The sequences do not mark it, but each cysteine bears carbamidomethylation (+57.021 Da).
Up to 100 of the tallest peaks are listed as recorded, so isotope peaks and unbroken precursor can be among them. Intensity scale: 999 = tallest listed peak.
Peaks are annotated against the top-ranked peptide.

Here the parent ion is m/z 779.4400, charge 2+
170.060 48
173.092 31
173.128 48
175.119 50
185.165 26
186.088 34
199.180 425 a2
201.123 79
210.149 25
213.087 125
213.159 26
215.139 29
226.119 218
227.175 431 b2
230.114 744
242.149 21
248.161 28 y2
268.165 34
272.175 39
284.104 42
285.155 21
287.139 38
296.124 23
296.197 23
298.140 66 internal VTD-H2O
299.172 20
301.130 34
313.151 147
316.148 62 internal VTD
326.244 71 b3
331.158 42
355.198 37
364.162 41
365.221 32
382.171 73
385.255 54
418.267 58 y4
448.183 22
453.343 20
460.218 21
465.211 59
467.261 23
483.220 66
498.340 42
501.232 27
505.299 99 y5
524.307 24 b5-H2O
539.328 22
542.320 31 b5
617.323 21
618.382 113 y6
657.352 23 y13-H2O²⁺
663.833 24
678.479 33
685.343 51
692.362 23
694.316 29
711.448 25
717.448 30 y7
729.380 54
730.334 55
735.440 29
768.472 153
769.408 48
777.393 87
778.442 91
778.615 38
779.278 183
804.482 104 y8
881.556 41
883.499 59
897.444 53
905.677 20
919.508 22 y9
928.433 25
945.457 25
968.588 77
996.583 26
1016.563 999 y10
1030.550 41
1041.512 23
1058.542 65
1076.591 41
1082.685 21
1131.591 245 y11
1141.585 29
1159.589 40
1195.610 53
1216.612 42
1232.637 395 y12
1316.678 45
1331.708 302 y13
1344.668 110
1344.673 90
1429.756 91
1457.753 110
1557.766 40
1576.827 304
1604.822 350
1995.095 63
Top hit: LIVTDPDSVLSGLTK (confidence 99%)
Calculated monoisotopic mass: 1556.8661 Da | Matched intensity: 40% | Bond coverage: 11 of 14 | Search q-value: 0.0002 | Source protein: S1 motif domain-containing protein (LOC112280420, A0A2K1KWW6) | Measured neutral mass: 1556.865 Da | Stretches of unproven order: G12-L13, T14-K15

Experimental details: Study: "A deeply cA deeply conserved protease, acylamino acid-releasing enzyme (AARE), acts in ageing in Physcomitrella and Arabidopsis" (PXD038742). The enzyme used for digestion was trypsin. The mass spectrometer was Q Exactive.